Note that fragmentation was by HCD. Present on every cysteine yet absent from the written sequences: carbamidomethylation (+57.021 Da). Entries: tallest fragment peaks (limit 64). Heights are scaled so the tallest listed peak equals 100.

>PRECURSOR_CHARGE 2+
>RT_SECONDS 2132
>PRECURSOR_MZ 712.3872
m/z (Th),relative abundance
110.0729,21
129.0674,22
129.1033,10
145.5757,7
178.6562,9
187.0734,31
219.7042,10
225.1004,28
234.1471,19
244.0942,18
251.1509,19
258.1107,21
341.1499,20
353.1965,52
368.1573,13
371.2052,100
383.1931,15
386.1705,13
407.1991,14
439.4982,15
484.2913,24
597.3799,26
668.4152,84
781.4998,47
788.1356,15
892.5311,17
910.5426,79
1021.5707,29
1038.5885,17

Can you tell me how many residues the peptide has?
14 amino acid residues.

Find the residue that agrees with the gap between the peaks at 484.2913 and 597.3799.
With a residue mass of 113.0841, leucine or isoleucine (L/I) matches the gap of 113.0886.

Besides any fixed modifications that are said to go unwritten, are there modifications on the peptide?
None.

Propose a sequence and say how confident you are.
AGEGAQELALLHSK
P(correct): 99%

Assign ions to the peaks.
mz,ion
110.0729,imm. H
129.0674,b2
129.1033,y1-H2O
187.0734,int. GE
225.1004,int. HS
234.1471,y2
244.0942,int. GEG
251.1509,int. LH
258.1107,b3
353.1965,y3-H2O
368.1573,b5-H2O
371.2052,y3
386.1705,b5
484.2913,y4
597.3799,y5
668.4152,y6
781.4998,y7
892.5311,y8-H2O
910.5426,y8
1021.5707,y9-NH3